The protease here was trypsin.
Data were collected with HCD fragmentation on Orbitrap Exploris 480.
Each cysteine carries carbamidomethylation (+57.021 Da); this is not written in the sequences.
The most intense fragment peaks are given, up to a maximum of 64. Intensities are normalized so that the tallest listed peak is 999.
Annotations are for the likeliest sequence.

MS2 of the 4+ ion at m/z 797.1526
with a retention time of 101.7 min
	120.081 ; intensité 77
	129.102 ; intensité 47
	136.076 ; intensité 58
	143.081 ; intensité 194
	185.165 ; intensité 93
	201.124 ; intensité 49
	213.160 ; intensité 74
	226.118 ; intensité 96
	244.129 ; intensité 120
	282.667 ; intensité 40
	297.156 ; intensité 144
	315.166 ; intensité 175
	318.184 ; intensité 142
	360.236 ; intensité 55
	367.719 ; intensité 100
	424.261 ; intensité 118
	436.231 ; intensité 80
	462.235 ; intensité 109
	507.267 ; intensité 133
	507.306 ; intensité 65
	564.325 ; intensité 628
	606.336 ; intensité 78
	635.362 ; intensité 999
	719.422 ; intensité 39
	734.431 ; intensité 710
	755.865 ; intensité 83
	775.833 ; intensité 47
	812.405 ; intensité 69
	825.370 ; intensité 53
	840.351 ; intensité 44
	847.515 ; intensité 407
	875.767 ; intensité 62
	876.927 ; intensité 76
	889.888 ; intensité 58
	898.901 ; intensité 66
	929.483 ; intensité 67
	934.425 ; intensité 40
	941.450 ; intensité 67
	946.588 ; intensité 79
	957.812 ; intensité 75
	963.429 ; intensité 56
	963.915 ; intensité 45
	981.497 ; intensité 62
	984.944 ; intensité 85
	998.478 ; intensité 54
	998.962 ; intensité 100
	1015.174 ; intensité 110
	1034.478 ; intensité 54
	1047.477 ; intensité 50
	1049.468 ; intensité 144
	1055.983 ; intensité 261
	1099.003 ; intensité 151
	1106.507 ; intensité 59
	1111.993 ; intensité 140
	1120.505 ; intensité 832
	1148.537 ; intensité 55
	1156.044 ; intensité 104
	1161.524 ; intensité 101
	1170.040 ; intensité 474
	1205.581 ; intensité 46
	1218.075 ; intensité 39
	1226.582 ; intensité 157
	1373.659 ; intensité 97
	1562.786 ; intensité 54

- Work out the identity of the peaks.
  120.081 -> Imm-F, 129.102 -> y1-H2O, 143.081 -> b1, 185.165 -> int. VL-CO, 213.160 -> int. VL, 226.118 -> b2-H2O, 244.129 -> b2, 282.667 -> y5^2, 297.156 -> b3-H2O, 315.166 -> b3, 318.184 -> y6^2, 360.236 -> y3, 367.719 -> y7^2, 424.261 -> y8^2, 462.235 -> b4, 507.306 -> y4, 564.325 -> y5, 635.362 -> y6, 734.431 -> y7, 755.865 -> b13^2, 812.405 -> b14^2, 847.515 -> y8, 875.767 -> y23^3, 876.927 -> b15^2, 929.483 -> b8, 941.450 -> b16^2, 946.588 -> y9, 957.812 -> y25^3, 981.497 -> y26^3, 998.478 -> b17^2, 1015.174 -> y27^3, 1047.477 -> b18-NH3^2, 1055.983 -> b18^2, 1111.993 -> b19-NH3^2, 1120.505 -> b19^2, 1161.524 -> b20-NH3^2, 1170.040 -> b20^2, 1218.075 -> b21-NH3^2, 1226.582 -> b21^2, 1373.659 -> b12, 1562.786 -> y14

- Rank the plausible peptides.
  1. [+43.0058]-VTAFVPRDGCLNHIEENDEVLVAGFGRK 85%

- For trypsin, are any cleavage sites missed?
  The sequence shows 2: after R7 and R27.